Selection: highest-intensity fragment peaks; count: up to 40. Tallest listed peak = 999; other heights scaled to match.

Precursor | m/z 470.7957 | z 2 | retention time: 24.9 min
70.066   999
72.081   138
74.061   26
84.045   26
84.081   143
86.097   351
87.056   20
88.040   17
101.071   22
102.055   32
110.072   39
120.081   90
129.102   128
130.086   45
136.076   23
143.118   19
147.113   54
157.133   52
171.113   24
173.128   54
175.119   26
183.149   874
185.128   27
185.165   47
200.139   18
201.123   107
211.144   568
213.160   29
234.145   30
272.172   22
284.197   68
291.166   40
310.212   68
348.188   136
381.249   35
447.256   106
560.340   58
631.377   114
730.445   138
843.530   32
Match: PLVAIVGGSK (very strong)
Modified residues: none
Molecular formula: C43H77N11O12
Theoretical neutral mass: 939.5753 Da
Cleavages seen: 9 of 9
Taxon: Aliivibrio salmonicida
Measured neutral mass: 939.577 Da
Ion assignments:
- 147.113: y1+
- 234.145: y2+
- 291.166: y3+
- 348.188: y4+
- 447.256: y5+
- 560.340: y6+
- 631.377: y7+
- 730.445: y8+
- 843.530: y9+
- 211.144: b2+
- 310.212: b3+
- 381.249: b4+
- 129.102: y1-H2O+
- 130.086: y1-NH3+
- 183.149: a2+
- 143.118: internal VA-CO
- 157.133: internal AI-CO
- 171.113: internal VA
- 185.128: internal AI
- 185.165: internal LV-CO
- 213.160: internal LV
- 284.197: internal LVA
- 70.066: immonium P
- 72.081: immonium V
- 84.081: immonium K-NH3
- 86.097: immonium L/I

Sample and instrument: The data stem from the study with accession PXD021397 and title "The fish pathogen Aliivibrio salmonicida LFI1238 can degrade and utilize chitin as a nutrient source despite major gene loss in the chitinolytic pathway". Taxonomy: Aliivibrio salmonicida LFI1238. Cleavage enzyme: trypsin. Spectra were acquired by HCD fragmentation; the instrument was Q Exactive.